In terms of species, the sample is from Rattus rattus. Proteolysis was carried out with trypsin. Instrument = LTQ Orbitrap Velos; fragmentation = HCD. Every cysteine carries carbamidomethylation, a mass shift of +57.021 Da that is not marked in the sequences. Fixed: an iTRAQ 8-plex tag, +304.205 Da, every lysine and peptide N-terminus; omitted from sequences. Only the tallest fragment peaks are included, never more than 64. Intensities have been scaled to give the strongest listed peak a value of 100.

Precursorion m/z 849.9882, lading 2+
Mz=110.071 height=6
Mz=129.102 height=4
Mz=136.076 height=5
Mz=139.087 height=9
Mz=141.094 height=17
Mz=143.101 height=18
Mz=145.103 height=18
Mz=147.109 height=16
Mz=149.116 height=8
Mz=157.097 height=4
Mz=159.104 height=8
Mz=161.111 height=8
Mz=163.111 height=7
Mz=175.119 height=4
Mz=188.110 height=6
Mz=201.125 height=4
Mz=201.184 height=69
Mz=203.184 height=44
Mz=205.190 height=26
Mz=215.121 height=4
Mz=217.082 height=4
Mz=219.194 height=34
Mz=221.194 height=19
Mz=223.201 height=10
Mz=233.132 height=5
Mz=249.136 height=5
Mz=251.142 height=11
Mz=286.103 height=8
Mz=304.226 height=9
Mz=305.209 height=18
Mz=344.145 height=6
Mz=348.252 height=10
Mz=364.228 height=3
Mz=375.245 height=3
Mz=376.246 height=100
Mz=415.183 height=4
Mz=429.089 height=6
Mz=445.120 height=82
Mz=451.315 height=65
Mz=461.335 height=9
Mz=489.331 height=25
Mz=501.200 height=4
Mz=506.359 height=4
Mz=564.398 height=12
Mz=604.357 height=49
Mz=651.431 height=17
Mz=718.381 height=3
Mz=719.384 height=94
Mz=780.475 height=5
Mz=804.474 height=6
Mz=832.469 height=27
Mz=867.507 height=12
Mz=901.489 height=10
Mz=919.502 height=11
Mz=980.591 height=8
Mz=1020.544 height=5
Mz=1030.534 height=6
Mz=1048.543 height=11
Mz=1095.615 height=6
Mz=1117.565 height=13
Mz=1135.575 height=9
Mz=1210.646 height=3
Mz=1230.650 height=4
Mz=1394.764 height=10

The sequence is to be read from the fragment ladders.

Precursor m/z = 849.9882, charge = 2+, neutral mass = 1697.962 Da.

y ions: C-terminus first, starting mass water plus a proton (19.018):
y1 451.315: +432.297 = K(+304.21)
y2 564.398: +113.083 = L/I
y3 651.431: +87.033 = S
y4 780.475: +129.044 = E
y5 867.507: +87.032 = S
y6 980.591: +113.084 = L/I
y7 1095.615: +115.024 = D
y8 1210.646: +115.031 = D
From the last y ion up to MH+: 488.32 = tentatively A + L/I, after taking off the terminal +304.21, order unknown

From a start of one proton (1.007), the b ions read from the N-terminal end:
b1 376.246: +375.239 = A with the terminal +304.21
b2 489.331: +113.085 = L/I
b3 604.357: +115.026 = D
b4 719.384: +115.027 = D
b5 832.469: +113.085 = L/I
b6 919.502: +87.033 = S
b7 1048.543: +129.041 = E
b8 1135.575: +87.032 = S
MH+ less water exceeds the last b ion by 545.38, corresponding to tentatively K(+304.21) + L/I, order unknown

The matching peptide is ALDDISESIK; 1697.966 Da is its calculated mass. Telling L from I takes more than these masses.

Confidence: secure
Ions assigned: b1+ 376.246; b4+ 719.384; y1+ 451.315; b3+ 604.357; b5+ 832.469; b2+ 489.331; cleaved tag 305.209; y3+ 651.431; b8-H2O+ 1117.565; y5+ 867.507; y2+ 564.398; b6+ 919.502; b7+ 1048.543; b6-H2O+ 901.489; a1+ 348.252; a2+ 461.335; b8+ 1135.575; y6+ 980.591; b7-H2O+ 1030.534; a5+ 804.474; internal LDD 344.145; y7+ 1095.615; y4+ 780.475; a7+ 1020.544; internal IS 201.125; internal SE 217.082; b9-H2O+ 1230.650; y8+ 1210.646